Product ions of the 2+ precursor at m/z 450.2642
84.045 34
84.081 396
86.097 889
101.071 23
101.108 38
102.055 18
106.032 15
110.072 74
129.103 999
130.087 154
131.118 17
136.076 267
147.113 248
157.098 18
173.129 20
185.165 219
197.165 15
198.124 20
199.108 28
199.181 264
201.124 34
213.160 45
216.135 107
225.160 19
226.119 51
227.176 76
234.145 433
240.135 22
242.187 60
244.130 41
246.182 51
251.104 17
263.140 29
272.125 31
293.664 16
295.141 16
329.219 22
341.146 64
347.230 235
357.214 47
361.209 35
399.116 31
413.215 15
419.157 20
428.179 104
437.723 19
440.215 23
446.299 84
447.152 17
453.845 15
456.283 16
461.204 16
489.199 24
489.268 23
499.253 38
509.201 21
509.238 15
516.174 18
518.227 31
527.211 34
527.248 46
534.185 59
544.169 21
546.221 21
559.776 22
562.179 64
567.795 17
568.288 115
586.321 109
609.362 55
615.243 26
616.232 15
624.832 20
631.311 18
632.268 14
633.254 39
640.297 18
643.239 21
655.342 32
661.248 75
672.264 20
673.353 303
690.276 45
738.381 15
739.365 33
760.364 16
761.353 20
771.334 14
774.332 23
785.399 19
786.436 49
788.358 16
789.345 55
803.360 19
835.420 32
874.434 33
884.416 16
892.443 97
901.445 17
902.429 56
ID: IIN(+0.98)PNISK - 50%; else IINPN(+0.98)ISK - 45%
The peaks do not settle the modification site.
Peak identities (best match):
ion	m/z
K-17 immonium	84.081
L/I immonium	86.097
K immonium	101.108
y1-18	129.103
y1-17	130.087
y1	147.113
a2	199.181
y2-18	216.135
b2	227.176
y2	234.145
y3-18	329.219
y3	347.230
int. IN(+0.98)PN	440.215
y6-18	655.342
y6	673.353
y7	786.436

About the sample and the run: Taxon: Borreliella burgdorferi. Sample details: run type: fraction series; strain: B31-5A4; extract: total proteome, high pH reversed-phase fractionation; fraction: fraction 14.